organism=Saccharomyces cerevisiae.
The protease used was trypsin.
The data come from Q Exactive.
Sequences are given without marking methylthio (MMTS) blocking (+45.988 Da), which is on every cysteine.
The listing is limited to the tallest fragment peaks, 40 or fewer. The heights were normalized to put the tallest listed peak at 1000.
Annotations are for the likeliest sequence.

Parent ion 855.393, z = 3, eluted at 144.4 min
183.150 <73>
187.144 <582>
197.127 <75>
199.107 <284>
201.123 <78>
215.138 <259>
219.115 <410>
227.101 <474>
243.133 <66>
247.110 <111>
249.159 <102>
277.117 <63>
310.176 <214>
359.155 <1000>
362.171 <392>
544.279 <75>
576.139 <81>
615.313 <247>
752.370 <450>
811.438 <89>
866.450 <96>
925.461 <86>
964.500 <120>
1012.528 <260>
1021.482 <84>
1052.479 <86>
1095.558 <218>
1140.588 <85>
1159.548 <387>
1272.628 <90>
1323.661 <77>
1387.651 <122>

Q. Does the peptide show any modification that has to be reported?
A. Yes. On the peptide: oxidation on M3 and oxidation on M14.

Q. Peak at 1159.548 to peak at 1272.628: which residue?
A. The interval measures 113.080 and matches leucine or isoleucine (L/I), residue mass 113.084.

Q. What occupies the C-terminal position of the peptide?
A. Lysine (K)

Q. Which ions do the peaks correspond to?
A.
310.18 → y2 +YK
544.28 → y4 +SF
615.31 → y5 +A
752.37 → y6 +H
1012.53 → y8 +FI
1159.55 → y9 +M[Oxidation]
1272.63 → y10 +I
1387.65 → y11 +D
1052.48 → y18^2+
215.14 → b2 +TL
362.17 → b3 +M[Oxidation]
1095.56 → y9-CH4SO
1323.66 → y11-CH4SO
197.13 → b2-H2O
187.14 → a2
219.12 → M[Oxidation]V-CO internal
247.11 → M[Oxidation]V internal

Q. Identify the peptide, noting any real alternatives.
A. TLM[Oxidation]VNDDGSDLDIM[Oxidation]FIHASFYK (99%)

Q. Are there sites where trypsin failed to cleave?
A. None were missed.

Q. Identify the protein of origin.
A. Alpha-1,2-mannosyltransferase MNN5 (MNN5, P46982), residues 471 to 492.

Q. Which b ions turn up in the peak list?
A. b2 and b3.